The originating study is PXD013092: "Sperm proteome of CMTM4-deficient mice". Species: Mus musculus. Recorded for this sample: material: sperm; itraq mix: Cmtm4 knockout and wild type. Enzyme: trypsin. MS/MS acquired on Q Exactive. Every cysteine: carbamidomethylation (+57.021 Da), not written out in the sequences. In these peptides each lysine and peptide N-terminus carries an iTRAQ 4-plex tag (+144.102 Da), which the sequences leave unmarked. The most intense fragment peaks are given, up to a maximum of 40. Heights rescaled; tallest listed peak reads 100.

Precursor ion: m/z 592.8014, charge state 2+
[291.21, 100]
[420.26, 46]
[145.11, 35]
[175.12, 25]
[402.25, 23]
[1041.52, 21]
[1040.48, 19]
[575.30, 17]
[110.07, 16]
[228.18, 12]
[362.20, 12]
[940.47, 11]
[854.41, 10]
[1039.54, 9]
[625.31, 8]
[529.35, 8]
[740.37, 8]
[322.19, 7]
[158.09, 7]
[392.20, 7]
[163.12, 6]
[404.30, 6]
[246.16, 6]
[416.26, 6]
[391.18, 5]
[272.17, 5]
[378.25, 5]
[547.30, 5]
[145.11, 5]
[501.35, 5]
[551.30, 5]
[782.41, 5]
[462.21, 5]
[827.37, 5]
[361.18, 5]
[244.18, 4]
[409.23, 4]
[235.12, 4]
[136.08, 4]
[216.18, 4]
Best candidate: WSEQTPHR (0.90)
Intensity explained: 21%
Protein's organism: Mus musculus
Fragment assignments:
[291.21, 100] = unassigned
[420.26, 46] = unassigned
[145.11, 35] = intact tag
[175.12, 25] = y1+
[402.25, 23] = unassigned
[1041.52, 21] = unassigned
[1040.48, 19] = unassigned
[575.30, 17] = unassigned
[110.07, 16] = immonium H
[228.18, 12] = unassigned
[362.20, 12] = unassigned
[940.47, 11] = unassigned
[854.41, 10] = y7+
[1039.54, 9] = unassigned
[625.31, 8] = unassigned
[529.35, 8] = unassigned
[740.37, 8] = unassigned
[322.19, 7] = unassigned
[158.09, 7] = y1-NH3+
[392.20, 7] = y3-NH3+
[163.12, 6] = unassigned
[404.30, 6] = unassigned
[246.16, 6] = unassigned
[416.26, 6] = unassigned
[391.18, 5] = unassigned
[272.17, 5] = unassigned
[378.25, 5] = unassigned
[547.30, 5] = unassigned
[145.11, 5] = unassigned
[501.35, 5] = unassigned
[551.30, 5] = unassigned
[782.41, 5] = unassigned
[462.21, 5] = unassigned
[827.37, 5] = unassigned
[361.18, 5] = unassigned
[244.18, 4] = unassigned
[409.23, 4] = y3+
[235.12, 4] = unassigned
[136.08, 4] = unassigned
[216.18, 4] = unassigned